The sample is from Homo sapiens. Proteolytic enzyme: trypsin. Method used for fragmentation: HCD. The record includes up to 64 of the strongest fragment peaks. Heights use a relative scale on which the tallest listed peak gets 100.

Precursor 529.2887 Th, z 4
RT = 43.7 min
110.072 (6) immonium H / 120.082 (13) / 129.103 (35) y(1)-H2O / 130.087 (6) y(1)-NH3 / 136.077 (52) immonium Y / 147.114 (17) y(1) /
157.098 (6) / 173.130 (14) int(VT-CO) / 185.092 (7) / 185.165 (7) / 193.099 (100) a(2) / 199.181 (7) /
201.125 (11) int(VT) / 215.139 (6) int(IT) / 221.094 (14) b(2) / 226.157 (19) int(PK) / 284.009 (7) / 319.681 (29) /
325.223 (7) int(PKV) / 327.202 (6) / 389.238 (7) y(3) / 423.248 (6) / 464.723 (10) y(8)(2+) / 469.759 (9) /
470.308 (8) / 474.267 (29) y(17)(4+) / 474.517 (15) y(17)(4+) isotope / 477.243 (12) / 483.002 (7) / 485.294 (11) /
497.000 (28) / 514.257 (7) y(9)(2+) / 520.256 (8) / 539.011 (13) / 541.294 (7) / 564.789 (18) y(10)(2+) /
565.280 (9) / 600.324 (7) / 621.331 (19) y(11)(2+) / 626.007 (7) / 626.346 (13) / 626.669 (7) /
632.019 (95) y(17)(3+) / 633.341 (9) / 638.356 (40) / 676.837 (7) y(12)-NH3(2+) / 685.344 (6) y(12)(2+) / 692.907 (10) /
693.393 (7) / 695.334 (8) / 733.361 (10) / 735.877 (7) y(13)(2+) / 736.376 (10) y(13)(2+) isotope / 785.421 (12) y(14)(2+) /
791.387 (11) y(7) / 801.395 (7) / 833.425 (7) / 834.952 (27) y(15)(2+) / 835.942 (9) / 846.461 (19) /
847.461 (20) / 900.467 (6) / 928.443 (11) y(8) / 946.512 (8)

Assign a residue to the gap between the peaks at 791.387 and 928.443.
Gap 137.056: histidine (H), residue mass 137.059.

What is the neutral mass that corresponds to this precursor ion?
With 1.00728 as the proton mass, (m/z − 1.00728) × 4 = 2113.126 Da.

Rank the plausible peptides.
GYPKVVTQITVHSAEDLEK - 99%